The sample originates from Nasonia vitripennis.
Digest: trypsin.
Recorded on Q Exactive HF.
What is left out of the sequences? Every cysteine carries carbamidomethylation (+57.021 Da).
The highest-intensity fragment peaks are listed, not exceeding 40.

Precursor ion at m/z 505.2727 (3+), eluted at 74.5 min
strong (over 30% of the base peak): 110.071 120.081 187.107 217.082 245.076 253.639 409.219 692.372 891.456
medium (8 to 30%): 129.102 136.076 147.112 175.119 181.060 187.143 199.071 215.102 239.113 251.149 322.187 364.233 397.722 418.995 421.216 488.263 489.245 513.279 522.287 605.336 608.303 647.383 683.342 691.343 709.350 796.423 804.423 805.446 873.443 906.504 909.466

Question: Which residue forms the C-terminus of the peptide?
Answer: R, that is, arginine.

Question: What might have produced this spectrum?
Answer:
* DELLHTLSVPSFR - firm, 99%

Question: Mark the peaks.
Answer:
175.119	y1 +R
322.187	y2 +F
409.219	y3 +S
253.639	y4++ +P
605.336	y5 +V
692.372	y6 +S
906.504	y8 +TL
522.287	y9++ +H
245.076	b2 +DE
608.303	b5 +LLH
709.350	b6 +T
909.466	b8 +LS
488.263	y4-H2O
489.245	y4-NH3
513.279	y9-H2O++
691.343	b6-H2O
804.423	b7-H2O
891.456	b8-H2O
217.082	a2
187.107	int SV
239.113	int HT
251.149	int LH
364.233	int LLH
110.071	imm(H)
120.081	imm(F)

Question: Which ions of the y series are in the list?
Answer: y1, y2, y3, y4, y5, y6, y8 and y9.

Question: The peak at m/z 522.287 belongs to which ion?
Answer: It is y9++ at m/z 522.287: the last 9 residues (HTLSVPSFR), charge 2+.

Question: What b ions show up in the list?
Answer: b2, b5, b6 and b8.

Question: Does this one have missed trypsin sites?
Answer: Zero.